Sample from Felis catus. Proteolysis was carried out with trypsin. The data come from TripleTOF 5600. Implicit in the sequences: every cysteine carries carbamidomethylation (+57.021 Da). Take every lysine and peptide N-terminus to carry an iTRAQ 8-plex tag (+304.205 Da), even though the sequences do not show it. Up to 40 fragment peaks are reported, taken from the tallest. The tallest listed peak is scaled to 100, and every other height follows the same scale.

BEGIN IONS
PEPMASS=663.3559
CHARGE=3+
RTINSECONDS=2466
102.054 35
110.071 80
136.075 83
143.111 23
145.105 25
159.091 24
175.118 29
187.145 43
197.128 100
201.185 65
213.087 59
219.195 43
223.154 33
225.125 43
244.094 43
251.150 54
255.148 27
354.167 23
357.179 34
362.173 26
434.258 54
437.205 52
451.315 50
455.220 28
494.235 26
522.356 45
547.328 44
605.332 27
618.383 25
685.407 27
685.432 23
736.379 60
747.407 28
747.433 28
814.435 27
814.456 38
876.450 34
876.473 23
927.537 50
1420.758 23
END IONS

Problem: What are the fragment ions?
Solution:
- 102.054: imm(E)
- 136.075: imm(Y)
- 175.118: y1
- 255.148: y2-NH3
- 434.258: b1
- 547.328: b2
- 605.332: y5
- 618.383: b3
- 736.379: y6
- 747.407: b4
- 876.450: b5

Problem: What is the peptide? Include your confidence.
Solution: EIAEEYGGVMVSFPR 90%

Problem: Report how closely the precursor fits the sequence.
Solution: Expected m/z 663.3415; deviation +21.7 ppm.

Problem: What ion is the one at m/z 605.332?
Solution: The ion at m/z 605.332 is y5, corresponding to the last 5 residues (VSFPR), charge 1+.

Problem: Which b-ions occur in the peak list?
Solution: b1, b2, b3, b4 and b5.

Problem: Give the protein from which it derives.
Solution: Vigilin (HDLBP, A0ABI7XHM9), residues 825 to 839.